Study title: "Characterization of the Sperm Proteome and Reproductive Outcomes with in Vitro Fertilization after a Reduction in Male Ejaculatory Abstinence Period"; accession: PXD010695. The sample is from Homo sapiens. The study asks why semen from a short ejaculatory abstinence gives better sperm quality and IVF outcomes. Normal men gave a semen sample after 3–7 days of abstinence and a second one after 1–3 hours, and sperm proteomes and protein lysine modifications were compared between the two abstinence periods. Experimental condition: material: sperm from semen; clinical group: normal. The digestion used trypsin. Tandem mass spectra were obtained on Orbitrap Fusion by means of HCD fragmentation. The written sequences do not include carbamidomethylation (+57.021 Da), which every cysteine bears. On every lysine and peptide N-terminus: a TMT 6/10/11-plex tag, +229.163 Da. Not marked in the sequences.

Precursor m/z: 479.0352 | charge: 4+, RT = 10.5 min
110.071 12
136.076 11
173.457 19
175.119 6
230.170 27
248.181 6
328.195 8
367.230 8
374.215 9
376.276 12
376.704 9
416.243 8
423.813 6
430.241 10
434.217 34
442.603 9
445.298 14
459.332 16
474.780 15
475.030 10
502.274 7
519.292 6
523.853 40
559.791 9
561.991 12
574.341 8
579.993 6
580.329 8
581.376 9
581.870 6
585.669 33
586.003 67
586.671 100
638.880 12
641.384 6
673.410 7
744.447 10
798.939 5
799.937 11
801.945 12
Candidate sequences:
1. HNRDDEAIKK (very high)
PTMs: only the fixed ones
Formula: C74[13C]12H144N21[15N]3O24
Monoisotopic mass: 1912.1099 Da
Mass error: +0.9 ppm
Explained intensity: 32%
Neutral mass: 1912.112 Da
Residues whose order the peaks leave open: N2-R3, I8-K9
Ion assignments:
110.071 12 imm(H)
136.076 11 n/a
173.457 19 n/a
175.119 6 n/a
230.170 27 whole tag
248.181 6 n/a
328.195 8 n/a
367.230 8 b1
374.215 9 n/a
376.276 12 y1
376.704 9 b4++
416.243 8 n/a
423.813 6 y3++
430.241 10 n/a
434.217 34 b5++
442.603 9 n/a
445.298 14 n/a
459.332 16 y4++
474.780 15 precursor-NH3++++
475.030 10 precursor-NH3++++ isotope
502.274 7 n/a
519.292 6 n/a
523.853 40 y5++
559.791 9 n/a
561.991 12 n/a
574.341 8 n/a
579.993 6 n/a
580.329 8 n/a
581.376 9 n/a
581.870 6 n/a
585.669 33 n/a
586.003 67 n/a
586.671 100 n/a
638.880 12 y7++
641.384 6 n/a
673.410 7 n/a
744.447 10 n/a
798.939 5 n/a
799.937 11 n/a
801.945 12 n/a